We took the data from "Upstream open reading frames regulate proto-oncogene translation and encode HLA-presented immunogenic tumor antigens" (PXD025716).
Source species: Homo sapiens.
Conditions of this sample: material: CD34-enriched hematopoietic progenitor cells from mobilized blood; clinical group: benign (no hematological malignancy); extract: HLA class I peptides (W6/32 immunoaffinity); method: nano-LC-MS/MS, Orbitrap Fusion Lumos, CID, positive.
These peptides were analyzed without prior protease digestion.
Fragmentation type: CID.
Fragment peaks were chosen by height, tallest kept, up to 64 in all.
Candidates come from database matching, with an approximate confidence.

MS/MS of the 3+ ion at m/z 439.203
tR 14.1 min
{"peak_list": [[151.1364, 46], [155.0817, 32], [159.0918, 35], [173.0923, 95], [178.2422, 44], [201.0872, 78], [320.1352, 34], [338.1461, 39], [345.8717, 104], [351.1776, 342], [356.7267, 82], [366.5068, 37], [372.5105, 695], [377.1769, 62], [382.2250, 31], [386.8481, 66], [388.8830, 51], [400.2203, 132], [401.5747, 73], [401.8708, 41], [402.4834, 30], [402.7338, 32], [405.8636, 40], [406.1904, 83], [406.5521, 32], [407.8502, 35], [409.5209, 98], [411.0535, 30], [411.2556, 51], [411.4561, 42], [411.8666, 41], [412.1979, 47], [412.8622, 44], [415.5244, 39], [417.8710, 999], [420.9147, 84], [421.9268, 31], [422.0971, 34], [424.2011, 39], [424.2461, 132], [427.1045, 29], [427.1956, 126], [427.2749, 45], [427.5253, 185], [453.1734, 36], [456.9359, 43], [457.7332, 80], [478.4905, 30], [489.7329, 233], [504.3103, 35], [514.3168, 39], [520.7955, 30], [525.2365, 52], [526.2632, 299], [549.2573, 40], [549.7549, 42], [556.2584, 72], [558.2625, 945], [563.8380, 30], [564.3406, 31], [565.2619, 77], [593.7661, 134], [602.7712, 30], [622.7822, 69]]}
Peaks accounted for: y7++ at 489.7329; y8++ at 558.2625; y8+++ at 372.5105; y9++ at 622.7822; y9+++ at 415.5244; b2+ at 201.0872; b3+ at 338.1461; b4+ at 453.1734; b9++ at 556.2584; y7-CH4SO++ at 457.7332; y8-CH4SO++ at 526.2632; y8-H2O++ at 549.2573; y8-NH3++ at 549.7549; b3-H2O+ at 320.1352; a2+ at 173.0923; prec-CH4SO+++ at 417.8710; immonium W at 159.0918
Best candidate: AEHDRM[Oxidation]ARQW [confident]
PTMs: oxidation on M6
Molecular formula: C54H82N20O17S
Monoisotopic mass: 1314.5888 Da
Explained intensity: 56%
Bond coverage: 5 of 9
Order taken from the database: R5-Q9